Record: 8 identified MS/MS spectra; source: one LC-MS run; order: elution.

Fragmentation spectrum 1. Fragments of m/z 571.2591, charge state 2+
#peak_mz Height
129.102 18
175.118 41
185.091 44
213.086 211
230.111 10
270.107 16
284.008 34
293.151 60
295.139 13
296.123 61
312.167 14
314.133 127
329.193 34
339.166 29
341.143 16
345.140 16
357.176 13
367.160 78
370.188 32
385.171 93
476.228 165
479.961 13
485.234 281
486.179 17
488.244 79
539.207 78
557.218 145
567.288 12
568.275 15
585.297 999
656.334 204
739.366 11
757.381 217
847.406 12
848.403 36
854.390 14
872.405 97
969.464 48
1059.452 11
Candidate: GDPDTAPPSER (99%)
Fragment annotation: 585.30 = y5, 485.23 = y9++, 757.38 = y7, 213.09 = int DP, 656.33 = y6, 476.23 = y9-H2O++, 557.22 = b6, 314.13 = int PDT, 872.41 = y8, 385.17 = int PDTA, 488.24 = y4, 539.21 = b6-H2O, 296.12 = int PDT-H2O, 293.15 = y5++, 969.46 = y9, 185.09 = int PS, 175.12 = y1, 370.19 = y7-H2O++, 486.18 = b5, 270.11 = b3, 568.28 = y5-NH3, 854.39 = y8-H2O, 567.29 = y5-H2O, 739.37 = y7-H2O

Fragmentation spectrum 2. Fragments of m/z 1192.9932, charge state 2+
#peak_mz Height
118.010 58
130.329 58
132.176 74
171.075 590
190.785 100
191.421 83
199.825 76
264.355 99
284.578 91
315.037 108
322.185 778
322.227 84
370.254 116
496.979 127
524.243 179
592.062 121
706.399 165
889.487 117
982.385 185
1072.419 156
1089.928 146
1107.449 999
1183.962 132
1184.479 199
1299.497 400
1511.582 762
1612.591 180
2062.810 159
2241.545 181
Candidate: [Acetyl]-EAPSTASSTPDSTEGGNDDSDFR (90%)
Fragment annotation: 1107.45 = y22++, 322.19 = y2, 1511.58 = y14, 1299.50 = y12, 982.39 = y9, 524.24 = y4, 1183.96 = prec-H2O++

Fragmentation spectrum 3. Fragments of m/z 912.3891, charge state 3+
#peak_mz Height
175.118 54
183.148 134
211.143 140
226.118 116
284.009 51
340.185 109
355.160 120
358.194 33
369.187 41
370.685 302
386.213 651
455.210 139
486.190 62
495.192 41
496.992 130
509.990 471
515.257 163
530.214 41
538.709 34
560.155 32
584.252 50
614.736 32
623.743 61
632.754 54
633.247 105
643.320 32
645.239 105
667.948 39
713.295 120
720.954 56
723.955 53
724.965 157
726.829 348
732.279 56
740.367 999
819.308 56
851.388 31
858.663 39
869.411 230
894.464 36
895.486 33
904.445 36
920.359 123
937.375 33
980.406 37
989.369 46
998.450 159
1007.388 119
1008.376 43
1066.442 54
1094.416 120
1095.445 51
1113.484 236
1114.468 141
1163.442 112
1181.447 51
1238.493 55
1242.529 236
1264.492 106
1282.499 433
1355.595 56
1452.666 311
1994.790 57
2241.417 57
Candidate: [Acetyl]-GTGSGEDSSTSSSTPLEDEEPQEPNR (90%)
Fragment annotation: 740.37 = y6, 386.21 = y3, 726.83 = y12++, 1452.67 = y12, 370.69 = y6++, 1113.48 = y9, 1242.53 = y10, 869.41 = y7, 515.26 = y4, 998.45 = y8, 211.14 = int PL, 455.21 = int PLED, 183.15 = int PL-CO, 713.30 = int PLEDEE, 355.16 = int EPQ, 226.12 = int PQ, 340.19 = int PLE, 1355.60 = y11, 175.12 = y1, 584.25 = int PLEDE, 1008.38 = b11, 369.19 = y3-NH3, 643.32 = y5, 851.39 = y7-H2O

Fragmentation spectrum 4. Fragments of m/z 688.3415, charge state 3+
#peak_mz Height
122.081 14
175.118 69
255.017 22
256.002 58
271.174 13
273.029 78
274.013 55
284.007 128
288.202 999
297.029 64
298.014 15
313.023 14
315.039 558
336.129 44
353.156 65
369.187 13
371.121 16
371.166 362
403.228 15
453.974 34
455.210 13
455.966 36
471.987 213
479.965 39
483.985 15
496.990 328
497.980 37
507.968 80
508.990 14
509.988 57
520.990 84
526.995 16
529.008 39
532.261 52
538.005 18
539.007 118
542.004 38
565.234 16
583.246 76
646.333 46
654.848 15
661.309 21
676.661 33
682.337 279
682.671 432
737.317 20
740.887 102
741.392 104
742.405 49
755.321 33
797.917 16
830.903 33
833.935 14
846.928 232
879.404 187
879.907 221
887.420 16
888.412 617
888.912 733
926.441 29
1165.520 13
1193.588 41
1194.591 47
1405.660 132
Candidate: [Acetyl]-RGDPDTAPPSERPLEDLR (90%)
Fragment annotation: 288.20 = y2, 888.91 = b16++ iso1, 888.41 = b16++, 682.67 = prec-NH3+++, 371.17 = b3, 682.34 = prec-H2O+++, 846.93 = y15++, 879.91 = b16-H2O++ iso1, 879.40 = b16-H2O++, 741.39 = y13++ iso1, 740.89 = y13++, 583.25 = b5, 175.12 = y1, 353.16 = b3-H2O, 742.41 = y6, 646.33 = y11-NH3++, 830.90 = b15++, 661.31 = b12++, 737.32 = b7-H2O, 565.23 = b5-H2O, 403.23 = y3, 654.85 = y11++, 455.21 = int PLED, 1165.52 = b11, 271.17 = y2-NH3

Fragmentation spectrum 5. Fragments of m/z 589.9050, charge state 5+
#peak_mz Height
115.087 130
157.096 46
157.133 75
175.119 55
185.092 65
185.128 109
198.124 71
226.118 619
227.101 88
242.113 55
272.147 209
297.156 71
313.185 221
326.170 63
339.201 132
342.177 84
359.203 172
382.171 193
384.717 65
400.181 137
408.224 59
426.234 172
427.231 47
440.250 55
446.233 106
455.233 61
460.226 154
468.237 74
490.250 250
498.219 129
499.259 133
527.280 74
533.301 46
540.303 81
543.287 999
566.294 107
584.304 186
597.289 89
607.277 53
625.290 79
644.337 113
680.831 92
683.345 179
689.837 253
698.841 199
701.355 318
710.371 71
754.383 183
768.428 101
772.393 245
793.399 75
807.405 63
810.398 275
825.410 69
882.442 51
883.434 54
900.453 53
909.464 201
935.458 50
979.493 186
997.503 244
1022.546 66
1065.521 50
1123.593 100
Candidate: LAQPSSPEVLTPQLSPGSGTPQAGTPSPSR via the M+1 peak (90%)
Fragment annotation: 543.29 = y5, 226.12 = int QP, 701.36 = y7, 810.40 = b8, 689.84 = y15-H2O++, 490.25 = y10-H2O++, 772.39 = y8, 997.50 = y10, 313.19 = b3, 272.15 = y5++, 909.46 = b9, 698.84 = y15++, 584.30 = b6, 979.49 = y10-H2O, 754.38 = y8-H2O, 683.35 = y7-H2O, 426.23 = int PQLS, 359.20 = y3, 400.18 = int QPSS, 499.26 = y10++, 339.20 = int PQL, 498.22 = int PSSPE, 644.34 = y6, 185.13 = b2, 566.29 = b6-H2O, 446.23 = y4, 1123.59 = b11, 597.29 = int PSSPEV, 227.10 = int PE, 342.18 = y3-NH3, 540.30 = int PEVLT, 157.13 = a2, 198.12 = int QP-CO, 297.16 = int AQP, 1022.55 = b10, 185.09 = int PS, 326.17 = int PEV, 242.11 = int SPG, 175.12 = y1, 440.25 = int LTPQ, 883.43 = y9-NH3, 900.45 = y9, 882.44 = y9-H2O, 157.10 = int PS-CO

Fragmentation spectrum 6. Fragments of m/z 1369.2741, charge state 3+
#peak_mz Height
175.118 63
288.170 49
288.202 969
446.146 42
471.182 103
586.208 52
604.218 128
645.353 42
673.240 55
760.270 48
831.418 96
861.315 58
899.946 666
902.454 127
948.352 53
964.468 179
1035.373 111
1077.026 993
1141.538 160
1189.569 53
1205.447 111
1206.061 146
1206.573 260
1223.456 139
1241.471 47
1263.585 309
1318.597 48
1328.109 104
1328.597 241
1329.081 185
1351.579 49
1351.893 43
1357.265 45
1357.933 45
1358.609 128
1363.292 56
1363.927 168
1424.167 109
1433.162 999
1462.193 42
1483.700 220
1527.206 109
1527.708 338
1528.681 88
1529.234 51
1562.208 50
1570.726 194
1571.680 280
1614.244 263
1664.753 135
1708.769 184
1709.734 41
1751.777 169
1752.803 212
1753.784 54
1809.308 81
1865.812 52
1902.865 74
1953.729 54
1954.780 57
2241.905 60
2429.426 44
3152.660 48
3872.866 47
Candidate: GTGSGEDSSTSSSTPLEDEEPQEPNRLETGEAGEELDLR (99%)
Fragment annotation: 1433.16 = y25++, 1077.03 = y19++, 288.20 = y2, 899.95 = y16++, 1527.71 = y27++ iso1, 1263.59 = y22++, 1614.24 = y29++, 1206.57 = y21++ iso1, 1483.70 = y26++, 1570.73 = y28++, 964.47 = y17++, 1751.78 = y32++, 1141.54 = y20++, 1206.06 = y21++, 1223.46 = b14-H2O, 1664.75 = y30++, 604.22 = b7, 902.45 = y8, 1035.37 = b12-H2O, 1527.21 = y27++, 1424.17 = y25-H2O++, 1328.11 = y23++, 471.18 = b6-H2O, 831.42 = y7, 1809.31 = y33++, 175.12 = y1, 861.32 = b10-H2O, 673.24 = b8-H2O, 1953.73 = b20, 1189.57 = y11, 948.35 = b11-H2O, 586.21 = b7-H2O, 1562.21 = y28-NH3++, 1318.60 = y12, 760.27 = b9-H2O, 1241.47 = b14, 645.35 = y5

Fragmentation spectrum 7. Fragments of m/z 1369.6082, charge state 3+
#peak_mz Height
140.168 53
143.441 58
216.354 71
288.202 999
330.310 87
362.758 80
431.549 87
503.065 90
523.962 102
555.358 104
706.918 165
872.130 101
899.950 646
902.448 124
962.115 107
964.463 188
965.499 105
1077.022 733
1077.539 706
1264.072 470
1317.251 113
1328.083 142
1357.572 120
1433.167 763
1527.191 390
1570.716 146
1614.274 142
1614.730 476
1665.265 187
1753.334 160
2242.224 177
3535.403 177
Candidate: GTGSGEDSSTSSSTPLEDEEPQEPNRLETGEAGEELDLR via the M+1 peak (90%)
Fragment annotation: 288.20 = y2, 1433.17 = y25++, 1077.02 = y19++, 899.95 = y16++, 1527.19 = y27++, 964.46 = y17++, 1570.72 = y28++, 1328.08 = y23++, 902.45 = y8

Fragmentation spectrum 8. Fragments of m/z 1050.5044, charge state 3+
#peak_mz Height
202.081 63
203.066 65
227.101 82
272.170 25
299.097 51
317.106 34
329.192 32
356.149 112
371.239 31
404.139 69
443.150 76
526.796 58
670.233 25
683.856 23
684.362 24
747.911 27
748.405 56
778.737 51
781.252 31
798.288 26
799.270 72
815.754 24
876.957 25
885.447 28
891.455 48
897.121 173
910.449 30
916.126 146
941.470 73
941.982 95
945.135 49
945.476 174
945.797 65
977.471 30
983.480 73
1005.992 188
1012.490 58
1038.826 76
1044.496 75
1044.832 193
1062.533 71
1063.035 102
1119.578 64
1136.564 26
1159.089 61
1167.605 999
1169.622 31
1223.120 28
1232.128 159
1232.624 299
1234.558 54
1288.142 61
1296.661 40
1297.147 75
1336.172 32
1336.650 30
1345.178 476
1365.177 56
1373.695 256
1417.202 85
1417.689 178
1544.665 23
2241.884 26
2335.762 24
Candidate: DSNSGPEEPLLEEEEKQWGPLEREPVR (99%)
Fragment annotation: 1167.61 = y19++, 1345.18 = y22++, 1232.62 = y20++ iso1, 1373.70 = y23++, 1044.83 = prec-NH3+++, 1005.99 = y16++, 1232.13 = y20++, 1063.04 = y17++ iso1, 1417.20 = y24++, 227.10 = int PE, 443.15 = b5-H2O, 1044.50 = prec-H2O+++, 941.47 = y15++, 799.27 = b8-NH3, 1062.53 = y17++, 404.14 = b4, 203.07 = b2, 202.08 = int SN, 1159.09 = y19-NH3++, 1288.14 = y21-NH3++, 526.80 = y9++, 1365.18 = y23-NH3++, 299.10 = b3-H2O, 945.14 = y24+++, 1296.66 = y21++, 317.11 = b3, 1336.17 = y22-H2O++, 371.24 = y3, 1336.65 = y22-NH3++, 1223.12 = y20-H2O++, 747.91 = y12++, 798.29 = b8-H2O, 876.96 = y14++, 670.23 = b7-NH3, 684.36 = y11++ iso1, 683.86 = y11++

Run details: Material from Homo sapiens was analysed. Protease: trypsin. MS2 fragmentation method: HCD.